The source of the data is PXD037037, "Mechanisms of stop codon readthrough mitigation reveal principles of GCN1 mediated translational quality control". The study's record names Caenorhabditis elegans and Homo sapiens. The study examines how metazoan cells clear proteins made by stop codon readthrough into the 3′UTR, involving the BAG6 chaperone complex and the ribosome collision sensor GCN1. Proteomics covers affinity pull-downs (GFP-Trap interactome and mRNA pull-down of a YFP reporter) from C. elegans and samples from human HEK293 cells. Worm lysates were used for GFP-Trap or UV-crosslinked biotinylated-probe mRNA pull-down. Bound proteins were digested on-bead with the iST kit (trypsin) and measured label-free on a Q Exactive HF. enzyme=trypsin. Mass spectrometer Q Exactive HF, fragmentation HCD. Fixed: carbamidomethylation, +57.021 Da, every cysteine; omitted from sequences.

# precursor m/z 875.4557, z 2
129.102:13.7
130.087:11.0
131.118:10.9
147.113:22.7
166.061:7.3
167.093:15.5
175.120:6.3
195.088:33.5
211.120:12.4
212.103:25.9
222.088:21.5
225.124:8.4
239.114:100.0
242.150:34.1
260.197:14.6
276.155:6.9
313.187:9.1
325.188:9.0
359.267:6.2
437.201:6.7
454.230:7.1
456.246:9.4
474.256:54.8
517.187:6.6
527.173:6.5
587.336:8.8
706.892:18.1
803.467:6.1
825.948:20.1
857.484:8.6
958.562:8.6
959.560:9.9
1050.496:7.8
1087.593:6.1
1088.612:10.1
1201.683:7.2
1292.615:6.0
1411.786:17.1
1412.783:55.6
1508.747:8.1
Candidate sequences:
1. IQASSSATFNGVIPTEK (prob. 0.90)
Modifications: none
Molecular formula: C76H124N20O27
Error: +1.4 ppm
Share of listed intensity explained: 28%
Source protein: Large ribosomal subunit protein mL62 (mrpl-58, Q95QC2)
Protein positions: 16-32
Precursor neutral mass: 1748.897 Da
Order not fixed by the main ion series: I1-Q2, S4-V12, P14-T15
Fragment annotation: y(1)-18 = 129.102, y(1)-17 = 130.087, y(1) = 147.113, b(2)-17 = 225.124, b(2) = 242.150, y(2) = 276.155, b(3) = 313.187, y(4)-18 = 456.246, y(4) = 474.256, y(5) = 587.336, y(15) = 1508.747